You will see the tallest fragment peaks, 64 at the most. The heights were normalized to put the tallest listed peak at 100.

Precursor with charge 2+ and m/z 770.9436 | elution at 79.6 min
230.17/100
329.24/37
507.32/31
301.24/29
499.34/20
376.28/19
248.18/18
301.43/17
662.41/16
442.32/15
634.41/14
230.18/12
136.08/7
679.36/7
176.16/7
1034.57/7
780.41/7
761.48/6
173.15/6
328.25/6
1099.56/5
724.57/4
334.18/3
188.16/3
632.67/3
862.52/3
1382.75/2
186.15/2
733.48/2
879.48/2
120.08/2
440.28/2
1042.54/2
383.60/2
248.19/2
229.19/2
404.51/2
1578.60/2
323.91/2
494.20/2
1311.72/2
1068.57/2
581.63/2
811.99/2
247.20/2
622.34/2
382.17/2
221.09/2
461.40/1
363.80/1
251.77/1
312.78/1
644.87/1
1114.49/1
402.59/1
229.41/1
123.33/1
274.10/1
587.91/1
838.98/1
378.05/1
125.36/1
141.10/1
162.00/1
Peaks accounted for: 136.08 (imm. Y) | 221.09 (int. GY) | 230.17 (tag ion) | 274.10 (int. TGD) | 301.24 (a1) | 329.24 (b1) | 334.18 (int. LGY) | 376.28 (y1) | 442.32 (b2) | 499.34 (b3) | 507.32 (y2) | 622.34 (y3) | 634.41 (a4) | 662.41 (b4) | 679.36 (y4) | 733.48 (a5) | 761.48 (b5) | 780.41 (y5) | 862.52 (b6) | 879.48 (y6) | 1034.57 (b8) | 1042.54 (y7) | 1099.56 (y8)
Best candidate: [+229.1629]-VLGYVTGDMK[+229.1629] [99%]
Chemical formula: C64[13C]8H119N13[15N]2O19S
Monoisotopic mass: 1539.8736 Da
Precursor mass error: -0.6 ppm
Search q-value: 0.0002
Species: Mus musculus
Order taken from the database: none

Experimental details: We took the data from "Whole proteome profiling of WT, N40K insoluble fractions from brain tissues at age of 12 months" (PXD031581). The sample under study is from Mus musculus. The enzyme used for digestion was trypsin. Instrument: Q Exactive HF, HCD.